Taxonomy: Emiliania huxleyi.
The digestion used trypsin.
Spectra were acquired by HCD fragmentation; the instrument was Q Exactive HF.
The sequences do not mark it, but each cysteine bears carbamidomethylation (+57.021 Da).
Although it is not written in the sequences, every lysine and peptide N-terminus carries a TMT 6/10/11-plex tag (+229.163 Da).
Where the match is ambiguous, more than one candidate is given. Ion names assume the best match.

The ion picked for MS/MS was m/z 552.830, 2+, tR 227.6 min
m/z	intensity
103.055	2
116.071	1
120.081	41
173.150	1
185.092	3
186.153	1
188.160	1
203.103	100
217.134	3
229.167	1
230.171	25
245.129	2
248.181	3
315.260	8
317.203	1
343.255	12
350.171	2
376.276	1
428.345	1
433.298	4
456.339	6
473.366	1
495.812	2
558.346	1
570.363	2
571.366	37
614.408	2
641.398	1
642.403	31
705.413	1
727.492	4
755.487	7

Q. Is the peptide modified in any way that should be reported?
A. None.

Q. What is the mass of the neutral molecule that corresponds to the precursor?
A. The value is 1103.645 Da, the product of (m/z − 1.00728) and 2.

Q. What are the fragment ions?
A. 203.103 (y2), 350.171 (y3), 343.255 (b1), 456.339 (b2), 571.366 (b3), 642.403 (b4), 755.487 (b5), 185.092 (y2-H2O), 315.260 (a1), 428.345 (a2), 614.408 (a4), 727.492 (a5), 217.134 (internal FP-CO), 245.129 (internal FP), 120.081 (Imm-F), 230.171 (intact tag)

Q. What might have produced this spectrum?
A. IIDALFPS
How sure: secure, 99%
Other contenders: none close

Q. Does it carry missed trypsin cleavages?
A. Missed cleavages: none.